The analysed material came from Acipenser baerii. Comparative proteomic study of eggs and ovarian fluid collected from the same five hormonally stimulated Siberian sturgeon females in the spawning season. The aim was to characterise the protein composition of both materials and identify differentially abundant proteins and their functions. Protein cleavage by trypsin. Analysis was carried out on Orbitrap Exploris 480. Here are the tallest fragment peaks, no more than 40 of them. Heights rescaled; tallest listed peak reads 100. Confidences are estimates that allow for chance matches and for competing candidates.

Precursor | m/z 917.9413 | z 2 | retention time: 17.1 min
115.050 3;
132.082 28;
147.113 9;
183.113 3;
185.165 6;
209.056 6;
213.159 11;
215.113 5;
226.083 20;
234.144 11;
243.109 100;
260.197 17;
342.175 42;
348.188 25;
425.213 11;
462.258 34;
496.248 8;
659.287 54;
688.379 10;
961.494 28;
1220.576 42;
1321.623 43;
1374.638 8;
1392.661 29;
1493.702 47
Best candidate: NQVTATGSDGSEQVINSK (almost certain, 99%)
Modified residues: none
Formula: C73H123N23O32
Precursor error: -1.3 ppm
Explained intensity: 73%
Bond coverage: 9 of 17
Precursor neutral mass: 1833.868 Da
Order not shown by the fragments: N1-Q2, G7-D9, G10-I15
Assigned peaks: 147.113 is y1, 185.165 is int(VI-CO), 213.159 is int(VI), 215.113 is a2, 226.083 is b2-NH3, 234.144 is y2, 243.109 is b2, 342.175 is b3, 348.188 is y3, 425.213 is b4-H2O, 496.248 is b5-H2O, 961.494 is y9, 1220.576 is y12, 1321.623 is y13, 1392.661 is y14, 1493.702 is y15